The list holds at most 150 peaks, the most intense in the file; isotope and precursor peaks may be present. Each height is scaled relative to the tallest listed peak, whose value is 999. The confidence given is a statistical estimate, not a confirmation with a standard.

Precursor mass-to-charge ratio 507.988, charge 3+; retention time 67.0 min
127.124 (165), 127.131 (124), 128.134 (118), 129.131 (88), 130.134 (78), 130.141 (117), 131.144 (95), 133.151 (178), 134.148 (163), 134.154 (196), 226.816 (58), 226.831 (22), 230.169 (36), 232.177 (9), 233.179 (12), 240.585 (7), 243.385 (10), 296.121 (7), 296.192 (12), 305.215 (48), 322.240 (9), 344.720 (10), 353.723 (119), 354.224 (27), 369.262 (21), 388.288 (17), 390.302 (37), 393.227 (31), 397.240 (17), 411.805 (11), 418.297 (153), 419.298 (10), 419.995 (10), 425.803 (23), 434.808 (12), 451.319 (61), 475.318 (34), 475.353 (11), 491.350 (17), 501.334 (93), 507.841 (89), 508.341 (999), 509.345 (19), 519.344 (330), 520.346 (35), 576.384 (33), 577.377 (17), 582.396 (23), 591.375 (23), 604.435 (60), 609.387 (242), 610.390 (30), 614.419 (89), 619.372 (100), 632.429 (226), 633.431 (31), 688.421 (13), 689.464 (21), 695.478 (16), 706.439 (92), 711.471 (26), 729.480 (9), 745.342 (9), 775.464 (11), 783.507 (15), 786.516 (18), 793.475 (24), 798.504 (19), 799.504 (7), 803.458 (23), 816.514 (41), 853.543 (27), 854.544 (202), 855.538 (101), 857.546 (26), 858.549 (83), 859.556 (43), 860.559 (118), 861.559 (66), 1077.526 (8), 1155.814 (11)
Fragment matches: 451.319 y1 +K[+304.2071]; 609.387 y3 +TG; 706.439 y4 +P; 353.723 y4^2; 793.475 y5 +S; 397.240 y5^2; 418.297 b1 +[+304.2071]-I; 519.344 b2 +T; 632.429 b3 +I; 729.480 b4 +P; 816.514 b5 +S; 591.375 y3-H2O; 296.192 y3-H2O^2; 344.720 y4-H2O^2; 775.464 y5-H2O; 501.334 b2-H2O; 614.419 b3-H2O; 711.471 b4-H2O; 798.504 b5-H2O; 390.302 a1; 491.350 a2; 604.435 a3; 305.215 whole tag; 127.124 reporter ion; 127.131 reporter ion; 128.134 reporter ion; 129.131 reporter ion; 130.134 reporter ion; 130.141 reporter ion; 131.144 reporter ion; 133.151 reporter ion; 134.148 reporter ion; 134.154 reporter ion; 354.224 y4^2+i; 419.298 b1+i; 520.346 b2+i; 610.390 y3+i; 633.431 b3+i; 799.504 b5-H2O+i
Putative peptide: [+304.2071]-ITIPSPTGK[+304.2071] - high, 99%
Mods: a TMTpro tag on the N-terminus and a TMTpro tag on K9 | Molecular formula: C57[13C]14H122N12[15N]4O19 | Calculated mass: 1520.9423 Da | Intensity explained: 57% | Protein: Isoleucine--tRNA ligase (ileS, Q6MKX0) | Location: 509-517 | Neutral mass: 1520.942 Da | Order not shown by the fragments: T7-G8

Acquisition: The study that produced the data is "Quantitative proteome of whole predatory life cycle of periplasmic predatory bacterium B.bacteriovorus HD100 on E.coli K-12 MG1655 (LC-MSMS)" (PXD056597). Taxonomy: Bdellovibrio bacteriovorus HD100. Conditions of this sample: strain: HD100 and K-12 MG1655; material: cell pellet; genotype: wild type; medium: Ca/HEPES buffer. The proteins had been digested by trypsin. Recorded on Orbitrap Fusion Lumos.